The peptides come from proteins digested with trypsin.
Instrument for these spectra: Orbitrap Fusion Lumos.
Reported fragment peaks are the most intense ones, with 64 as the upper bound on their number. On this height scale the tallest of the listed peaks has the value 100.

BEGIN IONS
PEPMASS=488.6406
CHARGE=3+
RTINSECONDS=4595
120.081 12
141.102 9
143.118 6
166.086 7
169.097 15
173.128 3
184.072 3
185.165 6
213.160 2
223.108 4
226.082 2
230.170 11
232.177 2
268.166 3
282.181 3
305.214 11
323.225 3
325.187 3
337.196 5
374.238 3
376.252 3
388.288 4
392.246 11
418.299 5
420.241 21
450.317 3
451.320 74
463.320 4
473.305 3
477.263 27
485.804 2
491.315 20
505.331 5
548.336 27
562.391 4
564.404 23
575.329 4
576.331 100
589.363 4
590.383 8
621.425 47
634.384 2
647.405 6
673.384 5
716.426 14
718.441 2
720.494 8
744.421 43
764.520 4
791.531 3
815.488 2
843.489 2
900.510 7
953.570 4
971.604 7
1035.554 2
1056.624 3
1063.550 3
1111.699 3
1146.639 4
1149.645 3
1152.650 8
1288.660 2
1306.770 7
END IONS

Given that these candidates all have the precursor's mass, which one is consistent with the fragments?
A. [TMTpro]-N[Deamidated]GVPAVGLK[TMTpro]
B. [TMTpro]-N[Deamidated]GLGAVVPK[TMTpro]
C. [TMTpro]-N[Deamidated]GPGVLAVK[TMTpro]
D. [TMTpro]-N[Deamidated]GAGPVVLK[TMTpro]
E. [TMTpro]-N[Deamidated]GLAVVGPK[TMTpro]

[TMTpro]-N[Deamidated]GVPAVGLK[TMTpro], labeled A. Count the b and y ions that match: 12 for A, 3 for B, 5 for C, 5 for D and 3 for E.

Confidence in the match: 99%
Ions assigned: 141.102 int PA-CO, 169.097 int PA, 268.166 int VPA, 305.214 whole tag, 325.187 int GVPA, 392.246 a1, 420.241 b1, 451.320 y1, 477.263 b2, 548.336 a3, 564.404 y2, 576.331 b3, 621.425 y3, 673.384 b4, 716.426 a5, 720.494 y4, 744.421 b5, 791.531 y5, 843.489 b6, 900.510 b7